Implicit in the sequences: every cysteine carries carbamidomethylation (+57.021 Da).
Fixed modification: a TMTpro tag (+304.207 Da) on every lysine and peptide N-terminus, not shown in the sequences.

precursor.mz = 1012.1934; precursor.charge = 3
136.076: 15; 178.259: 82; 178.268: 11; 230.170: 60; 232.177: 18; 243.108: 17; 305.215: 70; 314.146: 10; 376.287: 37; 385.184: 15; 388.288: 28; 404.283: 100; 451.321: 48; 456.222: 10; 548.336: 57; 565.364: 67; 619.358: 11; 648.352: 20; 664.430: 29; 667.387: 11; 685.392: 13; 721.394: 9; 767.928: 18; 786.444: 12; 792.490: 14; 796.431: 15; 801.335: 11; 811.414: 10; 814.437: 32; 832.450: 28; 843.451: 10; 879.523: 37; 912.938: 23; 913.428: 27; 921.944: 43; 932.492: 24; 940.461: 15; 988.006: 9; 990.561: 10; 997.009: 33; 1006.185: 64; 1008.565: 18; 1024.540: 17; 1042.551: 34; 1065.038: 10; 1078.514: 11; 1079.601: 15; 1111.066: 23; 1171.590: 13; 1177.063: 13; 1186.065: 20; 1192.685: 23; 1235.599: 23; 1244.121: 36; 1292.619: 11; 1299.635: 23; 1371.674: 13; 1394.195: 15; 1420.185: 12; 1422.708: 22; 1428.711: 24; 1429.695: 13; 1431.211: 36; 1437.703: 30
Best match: not identified

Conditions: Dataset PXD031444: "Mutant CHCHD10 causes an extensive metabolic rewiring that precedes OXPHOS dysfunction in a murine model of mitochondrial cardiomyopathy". organism=Mus musculus. Recorded for this sample: material: heart. enzyme=trypsin. Instrument = Orbitrap Fusion Lumos; fragmentation = HCD.